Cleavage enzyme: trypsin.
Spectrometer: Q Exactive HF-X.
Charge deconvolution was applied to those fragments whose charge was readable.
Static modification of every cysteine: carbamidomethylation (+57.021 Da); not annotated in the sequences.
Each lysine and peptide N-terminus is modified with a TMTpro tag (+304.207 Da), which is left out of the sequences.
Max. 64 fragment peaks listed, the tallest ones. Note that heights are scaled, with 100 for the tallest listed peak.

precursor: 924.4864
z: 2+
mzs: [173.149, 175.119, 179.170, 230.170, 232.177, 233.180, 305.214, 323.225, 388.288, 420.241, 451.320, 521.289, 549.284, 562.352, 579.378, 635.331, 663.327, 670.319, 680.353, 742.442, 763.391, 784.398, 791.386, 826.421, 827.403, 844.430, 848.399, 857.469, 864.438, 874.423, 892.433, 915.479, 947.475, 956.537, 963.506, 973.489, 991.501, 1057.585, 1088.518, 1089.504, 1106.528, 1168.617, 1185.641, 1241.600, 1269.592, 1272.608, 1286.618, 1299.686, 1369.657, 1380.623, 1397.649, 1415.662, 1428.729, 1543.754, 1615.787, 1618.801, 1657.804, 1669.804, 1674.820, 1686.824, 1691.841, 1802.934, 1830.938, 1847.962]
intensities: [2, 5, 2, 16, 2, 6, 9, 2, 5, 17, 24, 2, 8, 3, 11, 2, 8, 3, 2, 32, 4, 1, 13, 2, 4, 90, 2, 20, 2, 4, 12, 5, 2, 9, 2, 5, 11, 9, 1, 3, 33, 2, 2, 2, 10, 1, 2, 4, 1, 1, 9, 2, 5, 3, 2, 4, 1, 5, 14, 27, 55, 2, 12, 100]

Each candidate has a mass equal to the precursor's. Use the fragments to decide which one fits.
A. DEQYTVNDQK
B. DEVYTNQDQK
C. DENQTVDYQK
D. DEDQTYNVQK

Result: C, DENQTVDYQK. For the b and y ions, the match counts are 8 for A, 8 for B, 18 for C and 8 for D.

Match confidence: 99%
Peaks accounted for: 305.214 cleaved tag, 420.241 b1, 451.320 y1, 521.289 a2, 549.284 b2, 562.352 y2-NH3, 579.378 y2, 635.331 a3, 663.327 b3, 742.442 y3, 763.391 a4, 791.386 b4, 857.469 y4, 864.438 a5, 874.423 b5-H2O, 892.433 b5, 915.479 parent-H2O 2+, 956.537 y5, 963.506 a6, 973.489 b6-H2O, 991.501 b6, 1057.585 y6, 1088.518 b7-H2O, 1089.504 b7-NH3, 1106.528 b7, 1168.617 y7-NH3, 1185.641 y7, 1241.600 a8, 1269.592 b8, 1299.686 y8, 1369.657 a9, 1380.623 b9-NH3, 1397.649 b9, 1428.729 y9, 1847.962 parent